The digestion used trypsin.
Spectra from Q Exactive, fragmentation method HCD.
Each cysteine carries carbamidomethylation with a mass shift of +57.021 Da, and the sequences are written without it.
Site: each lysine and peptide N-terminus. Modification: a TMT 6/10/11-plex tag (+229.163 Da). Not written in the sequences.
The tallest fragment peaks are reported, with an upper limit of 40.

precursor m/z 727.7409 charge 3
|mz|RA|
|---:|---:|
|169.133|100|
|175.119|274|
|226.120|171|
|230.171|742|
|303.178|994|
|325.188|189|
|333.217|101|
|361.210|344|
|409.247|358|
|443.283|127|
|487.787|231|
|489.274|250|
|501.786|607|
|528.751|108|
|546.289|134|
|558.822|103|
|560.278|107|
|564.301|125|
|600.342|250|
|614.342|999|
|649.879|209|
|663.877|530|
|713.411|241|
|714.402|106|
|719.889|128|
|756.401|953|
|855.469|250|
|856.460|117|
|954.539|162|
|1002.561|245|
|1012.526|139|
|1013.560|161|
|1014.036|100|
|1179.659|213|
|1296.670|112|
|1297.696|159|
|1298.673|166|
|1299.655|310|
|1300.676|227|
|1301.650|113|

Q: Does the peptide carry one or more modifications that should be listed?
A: No, there is none to report.

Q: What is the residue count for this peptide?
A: Residues: 16.

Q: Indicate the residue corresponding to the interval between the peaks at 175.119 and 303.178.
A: Delta = 128.059; match: glutamine (Q) (residue mass 128.059).

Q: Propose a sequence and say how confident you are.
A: DKDGQPQVVPVAADQR
Confidence: 0.99

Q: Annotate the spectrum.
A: 175.12: y1; 226.12: int. QP; 230.17: intact tag; 303.18: y2; 325.19: int. PQV; 409.25: b3++; 501.79: b5++; 560.28: y5; 614.34: b7++; 663.88: b8++; 713.41: b9++; 756.40: y7; 855.47: y8; 954.54: y9; 1002.56: b5; 1179.66: y11

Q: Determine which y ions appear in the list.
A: y1, y2, y5, y7, y8, y9 and y11.

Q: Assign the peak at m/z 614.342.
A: The ion b7++ gives the peak at m/z 614.342; it corresponds to the first 7 residues (DKDGQPQ), charge 2+.

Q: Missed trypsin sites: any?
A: missed=1; after K2.